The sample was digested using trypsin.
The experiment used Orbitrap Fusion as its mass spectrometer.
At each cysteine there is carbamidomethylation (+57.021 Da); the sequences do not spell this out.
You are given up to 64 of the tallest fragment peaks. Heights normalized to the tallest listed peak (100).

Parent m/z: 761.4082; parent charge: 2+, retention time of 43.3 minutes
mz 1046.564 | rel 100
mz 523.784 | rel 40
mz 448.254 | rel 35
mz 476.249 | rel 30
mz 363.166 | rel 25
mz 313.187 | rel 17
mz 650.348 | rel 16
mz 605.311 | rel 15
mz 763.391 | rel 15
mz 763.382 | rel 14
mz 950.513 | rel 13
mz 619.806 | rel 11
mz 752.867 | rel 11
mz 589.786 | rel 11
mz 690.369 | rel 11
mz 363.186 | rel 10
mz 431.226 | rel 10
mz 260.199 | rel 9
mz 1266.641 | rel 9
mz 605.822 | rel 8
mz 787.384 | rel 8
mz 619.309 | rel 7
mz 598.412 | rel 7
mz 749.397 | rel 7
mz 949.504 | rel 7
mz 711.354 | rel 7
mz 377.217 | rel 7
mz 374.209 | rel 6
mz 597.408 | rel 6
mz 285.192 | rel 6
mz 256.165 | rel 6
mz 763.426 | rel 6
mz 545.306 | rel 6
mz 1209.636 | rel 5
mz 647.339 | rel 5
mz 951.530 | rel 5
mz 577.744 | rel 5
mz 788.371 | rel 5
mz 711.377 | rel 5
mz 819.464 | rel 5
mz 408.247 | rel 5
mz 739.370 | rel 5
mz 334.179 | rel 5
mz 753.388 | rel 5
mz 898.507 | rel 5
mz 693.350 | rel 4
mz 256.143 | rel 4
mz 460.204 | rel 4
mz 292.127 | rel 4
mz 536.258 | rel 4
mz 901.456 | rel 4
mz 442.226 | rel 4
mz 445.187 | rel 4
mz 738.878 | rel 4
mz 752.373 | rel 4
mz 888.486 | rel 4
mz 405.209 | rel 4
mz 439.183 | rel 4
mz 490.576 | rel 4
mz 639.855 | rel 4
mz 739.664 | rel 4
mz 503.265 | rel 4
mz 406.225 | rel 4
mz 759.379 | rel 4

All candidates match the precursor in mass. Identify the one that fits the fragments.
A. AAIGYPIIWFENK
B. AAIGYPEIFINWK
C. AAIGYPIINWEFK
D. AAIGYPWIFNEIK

Select D (AAIGYPWIFNEIK). Per candidate, the matched b and y ions number 10 for A, 10 for B, 10 for C and 14 for D.

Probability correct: 0.99
Peak labels: 256.165 is b3 | 260.199 is y2 | 285.192 is a4 | 313.187 is b4 | 405.209 is internal AIGY | 431.226 is internal IGYP | 448.254 is a5 | 476.249 is b5 | 523.784 is y8 2+ | 605.311 is y9 2+ | 650.348 is y5 | 690.369 is y11 2+ | 759.379 is b7 | 763.426 is y6 | 949.504 is y7 | 1046.564 is y8 | 1209.636 is y9 | 1266.641 is y10